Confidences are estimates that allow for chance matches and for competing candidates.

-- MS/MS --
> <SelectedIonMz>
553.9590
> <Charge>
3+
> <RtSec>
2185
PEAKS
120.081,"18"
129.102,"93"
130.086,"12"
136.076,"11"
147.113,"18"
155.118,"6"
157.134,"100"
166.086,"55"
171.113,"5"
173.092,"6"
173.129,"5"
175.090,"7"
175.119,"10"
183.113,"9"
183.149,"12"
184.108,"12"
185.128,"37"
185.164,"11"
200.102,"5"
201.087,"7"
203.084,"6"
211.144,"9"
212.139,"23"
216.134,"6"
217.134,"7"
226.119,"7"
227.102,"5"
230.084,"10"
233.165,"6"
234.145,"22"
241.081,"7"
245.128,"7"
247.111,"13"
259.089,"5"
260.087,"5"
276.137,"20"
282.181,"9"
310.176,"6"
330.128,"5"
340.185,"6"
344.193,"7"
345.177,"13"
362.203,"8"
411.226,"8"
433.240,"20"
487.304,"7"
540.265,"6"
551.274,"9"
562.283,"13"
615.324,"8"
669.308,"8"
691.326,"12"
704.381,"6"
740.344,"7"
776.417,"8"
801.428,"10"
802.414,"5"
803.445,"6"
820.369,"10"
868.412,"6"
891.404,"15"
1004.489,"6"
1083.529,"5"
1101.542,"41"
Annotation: {"147.113": "y1 +K", "234.145": "y2 +S", "362.203": "y3 +Q", "433.240": "y4 +A", "562.283": "y5 +E", "691.326": "y6 +E", "820.369": "y7 +E", "891.404": "y8 +A", "1004.489": "y9 +L", "1101.542": "y10 +P", "551.274": "y10 2+", "615.324": "y11 2+ +K", "185.128": "b2 +AL", "129.102": "y1-H2O", "130.086": "y1-NH3", "216.134": "y2-H2O", "344.193": "y3-H2O", "345.177": "y3-NH3", "173.092": "y3-NH3 2+", "1083.529": "y10-H2O", "157.134": "a2", "183.149": "int(PL-CO)", "200.102": "int(AQ)", "201.087": "int(AE)", "211.144": "int(PL)", "247.111": "int(VM(ox))", "276.137": "int(M(ox)K)", "282.181": "int(PLA)", "330.128": "int(AEE)", "411.226": "int(PLAE)", "540.265": "int(PLAEE)", "669.308": "int(PLAEEE)"}
Potential peptides:
* ALVM(ox)KPLAEEEAQSK: firm
Mass error: +0.1 ppm | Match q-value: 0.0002 | Protein: Pyruvate-ferredoxin oxidoreductase (TDE_2198, Q73KL9) | Protein positions: 761-775 | Species: Treponema denticola | Residues whose order the peaks leave open: A1-L2, V3-M4

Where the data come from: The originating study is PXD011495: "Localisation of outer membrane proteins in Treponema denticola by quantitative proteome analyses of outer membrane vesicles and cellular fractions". The sample derives from Treponema denticola ATCC 35405. Sample details: strain: ATCC 35405. Digestion: trypsin. Measured on Q Exactive.